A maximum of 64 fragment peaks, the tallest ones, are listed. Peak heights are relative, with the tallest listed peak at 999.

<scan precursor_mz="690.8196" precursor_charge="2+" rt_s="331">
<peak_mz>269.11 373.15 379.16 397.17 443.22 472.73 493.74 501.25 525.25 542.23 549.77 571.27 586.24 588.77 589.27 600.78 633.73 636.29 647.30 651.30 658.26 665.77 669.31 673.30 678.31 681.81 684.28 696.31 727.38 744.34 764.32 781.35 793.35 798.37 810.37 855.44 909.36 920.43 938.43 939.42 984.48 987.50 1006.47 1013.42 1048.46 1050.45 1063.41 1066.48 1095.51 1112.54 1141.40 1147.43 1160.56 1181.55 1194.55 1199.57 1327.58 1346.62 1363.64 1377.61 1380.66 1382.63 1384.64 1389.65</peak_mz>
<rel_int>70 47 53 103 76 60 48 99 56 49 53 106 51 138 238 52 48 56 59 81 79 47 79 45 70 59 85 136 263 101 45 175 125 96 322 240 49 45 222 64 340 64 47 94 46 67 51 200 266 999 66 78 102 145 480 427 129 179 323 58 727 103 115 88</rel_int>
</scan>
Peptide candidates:
  SVQQQRQEQSY | 99%
Calculated monoisotopic mass: 1379.6430 Da
Matched intensity: 56%
Bond coverage: 10 of 10
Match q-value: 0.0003
From protein: Perilipin-3 (PLIN3, O60664)
Residues the ladder does not order: none
Fragment assignments: y2+ 269.11 | y3+ 397.17 | y6+ 810.37 | y7+ 938.43 | y8+ 1066.48 | y9+ 1194.55 | y10++ 647.30 | b4+ 443.22 | b5+ 571.27 | b6+ 727.38 | b7+ 855.44 | b8+ 984.48 | b9+ 1112.54 | b10+ 1199.57 | y3-H2O+ 379.16 | y6-NH3+ 793.35 | y7-H2O+ 920.43 | y8-H2O+ 1048.46 | y9-H2O++ 588.77 | y9-NH3++ 589.27 | b9-NH3+ 1095.51 | b10-H2O+ 1181.55 | precursor-H2O++ 681.81 | y7+ isotope 939.42

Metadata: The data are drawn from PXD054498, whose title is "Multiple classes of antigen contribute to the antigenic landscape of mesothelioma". Derived from Homo sapiens. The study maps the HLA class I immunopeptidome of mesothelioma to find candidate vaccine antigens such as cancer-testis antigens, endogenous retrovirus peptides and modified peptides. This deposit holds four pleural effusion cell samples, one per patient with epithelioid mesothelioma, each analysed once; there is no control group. Recorded for this sample: material: pleural effusion cells; clinical group: epithelioid malignant pleural mesothelioma; extract: HLA class I peptides (W6/32 immunoprecipitation). Data were acquired on peptides that had not been treated with a protease. The measurements were made on Bruker Daltonics timsTOF series.